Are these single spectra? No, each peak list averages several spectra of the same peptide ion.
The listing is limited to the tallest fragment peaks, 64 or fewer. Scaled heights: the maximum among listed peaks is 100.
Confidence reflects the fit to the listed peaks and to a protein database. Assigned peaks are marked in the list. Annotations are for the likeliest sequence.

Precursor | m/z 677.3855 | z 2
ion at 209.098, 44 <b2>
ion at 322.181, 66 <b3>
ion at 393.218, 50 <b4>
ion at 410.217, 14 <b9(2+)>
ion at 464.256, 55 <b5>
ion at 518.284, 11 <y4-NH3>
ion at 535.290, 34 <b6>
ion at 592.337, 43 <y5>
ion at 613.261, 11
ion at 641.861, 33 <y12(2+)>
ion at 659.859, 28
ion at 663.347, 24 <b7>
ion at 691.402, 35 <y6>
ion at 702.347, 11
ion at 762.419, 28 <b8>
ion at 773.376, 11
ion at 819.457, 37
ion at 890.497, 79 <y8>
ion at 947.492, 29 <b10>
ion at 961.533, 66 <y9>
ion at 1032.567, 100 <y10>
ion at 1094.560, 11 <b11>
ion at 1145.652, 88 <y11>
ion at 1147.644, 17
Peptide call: AHLAAAQVGQFIK
How sure: confident, 99%
Next best: none close
PTMs: none
Order not fixed by the main ion series: I12-K13

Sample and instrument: Sample: Zea mays. The data were collected using CID fragmentation.